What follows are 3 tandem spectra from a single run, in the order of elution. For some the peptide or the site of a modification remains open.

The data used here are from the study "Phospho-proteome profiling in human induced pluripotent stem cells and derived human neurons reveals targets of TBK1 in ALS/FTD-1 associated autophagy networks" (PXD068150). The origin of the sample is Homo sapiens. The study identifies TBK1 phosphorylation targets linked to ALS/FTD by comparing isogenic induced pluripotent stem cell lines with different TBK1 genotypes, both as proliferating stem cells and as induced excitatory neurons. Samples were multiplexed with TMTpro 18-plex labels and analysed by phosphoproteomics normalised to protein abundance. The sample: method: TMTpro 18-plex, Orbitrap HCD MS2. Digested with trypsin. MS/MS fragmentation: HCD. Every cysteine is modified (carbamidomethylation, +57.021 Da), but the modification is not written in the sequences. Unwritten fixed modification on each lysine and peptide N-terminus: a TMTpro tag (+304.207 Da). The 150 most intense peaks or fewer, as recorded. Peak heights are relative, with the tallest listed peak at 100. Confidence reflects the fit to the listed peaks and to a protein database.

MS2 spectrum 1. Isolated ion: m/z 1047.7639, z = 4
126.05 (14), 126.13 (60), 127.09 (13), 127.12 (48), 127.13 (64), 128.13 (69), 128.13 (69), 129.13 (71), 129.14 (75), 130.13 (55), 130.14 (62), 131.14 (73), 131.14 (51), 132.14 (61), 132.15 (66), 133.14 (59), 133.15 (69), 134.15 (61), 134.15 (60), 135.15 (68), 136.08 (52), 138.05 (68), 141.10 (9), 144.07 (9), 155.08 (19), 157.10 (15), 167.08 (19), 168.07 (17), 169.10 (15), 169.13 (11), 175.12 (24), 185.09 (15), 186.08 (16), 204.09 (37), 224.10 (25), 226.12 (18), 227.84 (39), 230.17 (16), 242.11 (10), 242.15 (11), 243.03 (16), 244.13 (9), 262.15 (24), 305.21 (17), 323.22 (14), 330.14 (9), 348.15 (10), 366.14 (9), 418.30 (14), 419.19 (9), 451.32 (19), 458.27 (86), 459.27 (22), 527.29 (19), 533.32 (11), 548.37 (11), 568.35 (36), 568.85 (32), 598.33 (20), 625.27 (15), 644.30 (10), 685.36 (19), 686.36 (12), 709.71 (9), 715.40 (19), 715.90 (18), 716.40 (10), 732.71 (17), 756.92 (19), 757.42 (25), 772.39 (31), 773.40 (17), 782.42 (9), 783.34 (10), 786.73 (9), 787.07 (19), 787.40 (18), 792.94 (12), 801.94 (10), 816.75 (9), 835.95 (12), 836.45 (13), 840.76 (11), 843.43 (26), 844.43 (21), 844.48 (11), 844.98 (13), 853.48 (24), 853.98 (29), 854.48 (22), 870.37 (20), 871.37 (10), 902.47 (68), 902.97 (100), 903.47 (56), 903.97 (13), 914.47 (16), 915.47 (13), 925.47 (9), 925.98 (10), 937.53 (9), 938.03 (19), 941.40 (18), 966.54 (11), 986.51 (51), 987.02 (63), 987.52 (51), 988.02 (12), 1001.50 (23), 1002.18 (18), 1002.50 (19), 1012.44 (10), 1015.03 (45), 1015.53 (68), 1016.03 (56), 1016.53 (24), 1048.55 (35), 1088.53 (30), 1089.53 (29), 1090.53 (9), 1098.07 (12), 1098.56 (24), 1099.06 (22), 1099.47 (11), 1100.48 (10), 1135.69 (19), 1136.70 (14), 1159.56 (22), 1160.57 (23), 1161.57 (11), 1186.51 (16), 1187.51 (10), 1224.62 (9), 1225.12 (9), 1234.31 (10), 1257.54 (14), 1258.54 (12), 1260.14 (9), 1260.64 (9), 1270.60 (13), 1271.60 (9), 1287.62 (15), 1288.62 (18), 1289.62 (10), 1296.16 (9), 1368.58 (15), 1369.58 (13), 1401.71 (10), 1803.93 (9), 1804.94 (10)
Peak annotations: y1 +R at 175.12 | y2 +S at 262.15 | y4 +PV at 458.27 | y5 +S[+79.9663] at 625.27 | y7 +SA at 783.34 | y8 +S at 870.37 | y9 +A at 941.40 | y10 +A at 1012.44 | y11 +S at 1099.47 | y12 +S at 1186.51 | y13 +A at 1257.54 | b1 +I at 418.30 | b2 +N[+0.9840] at 533.32 | b7++ at 715.40 | b11 at 1803.93 | b11++ at 902.47 | b13++ +PA at 986.51 | b14++ +G at 1015.03 | y5-H3PO4 at 527.29 | y6-H3PO4 at 598.33 | y7-H3PO4 at 685.36 | y8-H3PO4 at 772.39 | y9-H3PO4 at 843.43 | y10-H3PO4 at 914.47 | y11-H3PO4 at 1001.50 | y12-H3PO4 at 1088.53 | y13-H3PO4 at 1159.56 | y14-H3PO4 at 1287.62 | y14-NH3 at 1368.58 | b5-H3PO4 at 1135.69 | b5-H3PO4++ at 568.35 | b8-H2O++ at 756.92 | b10-H2O++ at 835.95 | b11-H3PO4++ at 853.48 | b13-H3PO4++ at 937.53 | b16-H2O++ at 1098.07 | b16-NH3++ at 1098.56 | internal GP-CO at 127.09 | internal PA-CO at 141.10 | internal GP at 155.08 | internal SP-CO at 157.10 | internal SP-H2O at 167.08 | internal PA at 169.10 | internal SP at 185.09 | internal GPS-H2O at 224.10 | internal PAG at 226.12 | internal GPS at 242.11 | internal LQ at 242.15 | internal AAT at 244.13 | internal PSY-H2O at 330.14 | internal PSY at 348.15 | internal PSYA at 419.19 | imm(Y) at 136.08 | whole tag at 305.21 | reporter ion at 126.13 | reporter ion at 127.12 | reporter ion at 127.13 | reporter ion at 128.13 | reporter ion at 128.13 | reporter ion at 129.13 | reporter ion at 129.14 | reporter ion at 130.13 | reporter ion at 130.14 | reporter ion at 131.14 | reporter ion at 131.14 | reporter ion at 132.14 | reporter ion at 132.15 | reporter ion at 133.14 | reporter ion at 133.15 | reporter ion at 134.15 | reporter ion at 134.15 | reporter ion at 135.15 | y4 M+1 at 459.27 | b5-H3PO4++ M+1 at 568.85 | y7-H3PO4 M+1 at 686.36 | b7++ M+1 at 715.90 | b7++ M+2 at 716.40 | b8-H2O++ M+1 at 757.42 | y8-H3PO4 M+1 at 773.40 | b10-H2O++ M+1 at 836.45 | y9-H3PO4 M+1 at 844.43 | b11-H3PO4++ M+1 at 853.98 | b11-H3PO4++ M+2 at 854.48 | y8 M+1 at 871.37 | b11++ M+1 at 902.97 | b11++ M+2 at 903.47 | b11++ M+3 at 903.97 | y10-H3PO4 M+1 at 915.47 | b13-H3PO4++ M+1 at 938.03 | b13++ M+1 at 987.02 | b13++ M+2 at 987.52 | b13++ M+3 at 988.02 | y11-H3PO4 M+1 at 1002.50 | b14++ M+1 at 1015.53 | b14++ M+2 at 1016.03 | b14++ M+3 at 1016.53 | y12-H3PO4 M+1 at 1089.53 | y12-H3PO4 M+2 at 1090.53 | b16-NH3++ M+1 at 1099.06 | y11 M+1 at 1100.48 | b5-H3PO4 M+1 at 1136.70 | y13-H3PO4 M+1 at 1160.57 | y13-H3PO4 M+2 at 1161.57 | y12 M+1 at 1187.51 | y13 M+1 at 1258.54 | y14-H3PO4 M+1 at 1288.62 | y14-H3PO4 M+2 at 1289.62 | y14-NH3 M+1 at 1369.58 | b11 M+1 at 1804.94
Putative IDs:
1. IN[+0.9840]KT[+79.9663]SPVTASDPAGPSYAAATLQASSAASSAS[+79.9663]PVSR - 0.90
Elemental formula: C160[13C]14H287N43[15N]4O67P2
Calculated mass: 4187.0322 Da
Backbone bonds with an ion: 17 of 35

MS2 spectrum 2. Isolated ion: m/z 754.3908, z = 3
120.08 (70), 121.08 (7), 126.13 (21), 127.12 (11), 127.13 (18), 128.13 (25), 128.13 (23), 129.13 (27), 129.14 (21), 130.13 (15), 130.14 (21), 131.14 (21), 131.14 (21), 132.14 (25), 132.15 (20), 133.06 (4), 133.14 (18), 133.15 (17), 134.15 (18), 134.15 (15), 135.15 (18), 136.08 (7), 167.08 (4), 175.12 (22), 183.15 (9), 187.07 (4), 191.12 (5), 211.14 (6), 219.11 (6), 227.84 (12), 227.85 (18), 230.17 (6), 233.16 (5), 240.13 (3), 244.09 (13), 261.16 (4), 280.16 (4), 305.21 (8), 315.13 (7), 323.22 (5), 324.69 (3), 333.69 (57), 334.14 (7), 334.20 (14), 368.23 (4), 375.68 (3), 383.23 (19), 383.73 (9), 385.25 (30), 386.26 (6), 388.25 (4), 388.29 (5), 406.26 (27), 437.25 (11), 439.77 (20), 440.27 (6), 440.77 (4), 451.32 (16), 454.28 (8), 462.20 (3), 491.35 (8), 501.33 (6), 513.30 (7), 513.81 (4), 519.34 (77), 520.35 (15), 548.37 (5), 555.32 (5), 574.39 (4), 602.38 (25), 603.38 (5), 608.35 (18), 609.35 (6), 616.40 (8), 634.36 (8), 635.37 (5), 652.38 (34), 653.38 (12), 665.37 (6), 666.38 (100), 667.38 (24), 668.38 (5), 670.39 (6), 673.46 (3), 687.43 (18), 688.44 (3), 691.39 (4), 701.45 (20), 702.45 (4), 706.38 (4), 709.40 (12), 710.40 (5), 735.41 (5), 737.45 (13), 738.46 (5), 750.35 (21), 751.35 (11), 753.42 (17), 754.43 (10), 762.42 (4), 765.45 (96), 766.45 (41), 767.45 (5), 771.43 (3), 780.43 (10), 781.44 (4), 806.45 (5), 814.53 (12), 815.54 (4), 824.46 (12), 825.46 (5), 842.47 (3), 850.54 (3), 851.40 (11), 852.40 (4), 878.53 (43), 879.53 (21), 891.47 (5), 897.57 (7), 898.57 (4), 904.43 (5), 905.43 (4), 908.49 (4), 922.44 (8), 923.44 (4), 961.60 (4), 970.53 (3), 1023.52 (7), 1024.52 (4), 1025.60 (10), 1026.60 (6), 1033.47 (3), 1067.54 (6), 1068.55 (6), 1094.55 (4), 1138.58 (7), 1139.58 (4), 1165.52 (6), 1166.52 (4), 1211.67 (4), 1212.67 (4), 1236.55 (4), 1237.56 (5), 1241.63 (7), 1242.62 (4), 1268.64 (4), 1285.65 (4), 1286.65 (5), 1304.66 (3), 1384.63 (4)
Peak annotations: y1 +R at 175.12 | y3 +PI at 385.25 | y6 +PTS[+79.9663] at 750.35 | y6++ at 375.68 | y7 +T at 851.40 | y8 +A at 922.44 | y10 +DQ at 1165.52 | y11 +A at 1236.55 | b1 +T at 406.26 | b2 +I at 519.34 | b3 +M[+15.9949] at 666.38 | b4 +V at 765.45 | b5 +L at 878.53 | b6 +F at 1025.60 | b8 +AD at 1211.67 | y3-NH3 at 368.23 | y4-H3PO4 at 454.28 | y5-H3PO4 at 555.32 | y6-H3PO4 at 652.38 | y8-H3PO4 at 824.46 | y8-H2O at 904.43 | y9-NH3 at 1033.47 | y10-H3PO4 at 1067.54 | y11-H3PO4 at 1138.58 | y12-H3PO4 at 1285.65 | b2-H2O at 501.33 | b3-CH4SO at 602.38 | b4-CH4SO at 701.45 | b5-CH4SO at 814.53 | b6-CH4SO at 961.60 | a2 at 491.35 | a4 at 737.45 | a5 at 850.54 | internal PI-CO at 183.15 | internal AD at 187.07 | internal FA-CO at 191.12 | internal PI at 211.14 | internal FA at 219.11 | internal LF-CO at 233.16 | internal DQ at 244.09 | internal LF at 261.16 | internal ADQ at 315.13 | internal FAD at 334.14 | internal FADQ at 462.20 | imm(F) at 120.08 | whole tag at 305.21 | reporter ion at 126.13 | reporter ion at 127.12 | reporter ion at 127.13 | reporter ion at 128.13 | reporter ion at 128.13 | reporter ion at 129.13 | reporter ion at 129.14 | reporter ion at 130.13 | reporter ion at 130.14 | reporter ion at 131.14 | reporter ion at 131.14 | reporter ion at 132.14 | reporter ion at 132.15 | reporter ion at 133.14 | reporter ion at 133.15 | reporter ion at 134.15 | reporter ion at 134.15 | reporter ion at 135.15 | imm(F) M+1 at 121.08 | y3 M+1 at 386.26 | b2 M+1 at 520.35 | b3-CH4SO M+1 at 603.38 | y6-H3PO4 M+1 at 653.38 | b3 M+1 at 667.38 | b3 M+2 at 668.38 | b4-CH4SO M+1 at 702.45 | a4 M+1 at 738.46 | y6 M+1 at 751.35 | b4 M+1 at 766.45 | b4 M+2 at 767.45 | b5-CH4SO M+1 at 815.54 | y8-H3PO4 M+1 at 825.46 | y7 M+1 at 852.40 | b5 M+1 at 879.53 | y8-H2O M+1 at 905.43 | y8 M+1 at 923.44 | b6 M+1 at 1026.60 | y10-H3PO4 M+1 at 1068.55 | y11-H3PO4 M+1 at 1139.58 | y10 M+1 at 1166.52 | b8 M+1 at 1212.67 | y11 M+1 at 1237.56 | y12-H3PO4 M+1 at 1286.65
Putative IDs:
1. TIM[+15.9949]VLFADQATPTS[+79.9663]PIR - 0.98
Elemental formula: C91[13C]7H163N22[15N]2O32PS
Calculated mass: 2260.1499 Da
Backbone bonds with an ion: 13 of 16

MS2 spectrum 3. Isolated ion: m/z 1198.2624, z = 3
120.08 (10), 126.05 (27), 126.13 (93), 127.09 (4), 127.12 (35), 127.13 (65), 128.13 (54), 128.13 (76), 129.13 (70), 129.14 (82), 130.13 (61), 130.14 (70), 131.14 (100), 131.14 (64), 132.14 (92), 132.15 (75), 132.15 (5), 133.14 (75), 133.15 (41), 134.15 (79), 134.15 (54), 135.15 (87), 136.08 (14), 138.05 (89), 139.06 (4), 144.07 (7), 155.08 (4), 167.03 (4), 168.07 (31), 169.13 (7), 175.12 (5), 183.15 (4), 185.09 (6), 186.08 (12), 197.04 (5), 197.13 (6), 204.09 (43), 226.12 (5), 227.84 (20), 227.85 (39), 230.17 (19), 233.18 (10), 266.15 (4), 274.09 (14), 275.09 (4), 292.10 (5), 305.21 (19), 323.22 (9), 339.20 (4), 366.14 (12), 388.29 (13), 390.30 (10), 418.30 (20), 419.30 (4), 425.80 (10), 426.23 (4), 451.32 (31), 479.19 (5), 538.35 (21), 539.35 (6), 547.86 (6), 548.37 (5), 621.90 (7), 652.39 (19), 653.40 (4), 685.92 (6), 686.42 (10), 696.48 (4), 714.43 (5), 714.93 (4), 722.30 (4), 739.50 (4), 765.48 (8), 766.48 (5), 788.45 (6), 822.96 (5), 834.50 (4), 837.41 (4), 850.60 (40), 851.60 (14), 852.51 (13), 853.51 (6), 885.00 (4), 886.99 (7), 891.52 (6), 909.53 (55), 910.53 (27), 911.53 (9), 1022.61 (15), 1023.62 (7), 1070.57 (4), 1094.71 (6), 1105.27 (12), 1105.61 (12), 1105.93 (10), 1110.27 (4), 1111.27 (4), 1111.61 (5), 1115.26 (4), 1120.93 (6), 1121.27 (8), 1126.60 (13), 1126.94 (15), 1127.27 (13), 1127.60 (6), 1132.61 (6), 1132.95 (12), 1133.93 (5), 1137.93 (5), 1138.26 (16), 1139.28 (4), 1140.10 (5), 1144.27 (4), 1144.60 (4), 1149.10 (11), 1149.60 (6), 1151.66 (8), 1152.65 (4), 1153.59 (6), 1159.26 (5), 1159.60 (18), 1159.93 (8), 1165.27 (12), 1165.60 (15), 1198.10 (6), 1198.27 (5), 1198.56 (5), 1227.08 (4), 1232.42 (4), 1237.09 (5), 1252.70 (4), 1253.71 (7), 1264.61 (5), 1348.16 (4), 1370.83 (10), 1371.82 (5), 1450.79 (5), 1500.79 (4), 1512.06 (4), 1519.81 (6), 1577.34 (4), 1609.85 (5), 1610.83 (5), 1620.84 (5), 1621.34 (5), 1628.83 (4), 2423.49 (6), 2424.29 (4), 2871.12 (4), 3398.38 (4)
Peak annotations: y1 +K at 451.32 | y2 +S at 538.35 | y3 +N at 652.39 | y4 +L at 765.48 | y5 +S at 852.51 | y6 +G at 909.53 | y7 +I at 1022.61 | y8 +E at 1151.66 | y9 +T at 1252.70 | b1 +L at 418.30 | b2 +K at 850.60 | b2++ at 425.80 | b4 +PF at 1094.71 | b4++ at 547.86 | b6 +FE at 1370.83 | b6++ at 685.92 | b7++ +G at 714.43 | y5-H2O at 834.50 | y6-H2O at 891.52 | a1 at 390.30 | imm(F) at 120.08 | whole tag at 305.21 | reporter ion at 126.13 | reporter ion at 127.12 | reporter ion at 127.13 | reporter ion at 128.13 | reporter ion at 128.13 | reporter ion at 129.13 | reporter ion at 129.14 | reporter ion at 130.13 | reporter ion at 130.14 | reporter ion at 131.14 | reporter ion at 131.14 | reporter ion at 132.14 | reporter ion at 132.15 | reporter ion at 132.15 | reporter ion at 133.14 | reporter ion at 133.15 | reporter ion at 134.15 | reporter ion at 134.15 | reporter ion at 135.15 | b1 M+1 at 419.30 | y2 M+1 at 539.35 | y3 M+1 at 653.40 | b6++ M+1 at 686.42 | b7++ M+1 at 714.93 | y4 M+1 at 766.48 | b2 M+1 at 851.60 | y5 M+1 at 853.51 | y6 M+1 at 910.53 | y6 M+2 at 911.53 | y7 M+1 at 1023.62 | y8 M+1 at 1152.65 | y9 M+1 at 1253.71 | b6 M+1 at 1371.82
Putative IDs:
1. LKPFFEGM[+15.9949]SQS[+79.9663]S[+79.9663]SQTEIGSLNSK as its M+2 isotope - 0.20
2. LKPFFEGM[+15.9949]S[+79.9663]QS[+79.9663]SSQTEIGSLNSK as its M+2 isotope - 0.15
3. LKPFFEGM[+15.9949]S[+79.9663]QSS[+79.9663]SQTEIGSLNSK as its M+2 isotope - 0.15
4. LKPFFEGM[+15.9949]SQSS[+79.9663]S[+79.9663]QTEIGSLNSK as its M+2 isotope - 0.15
5. another sequence or form - 0.35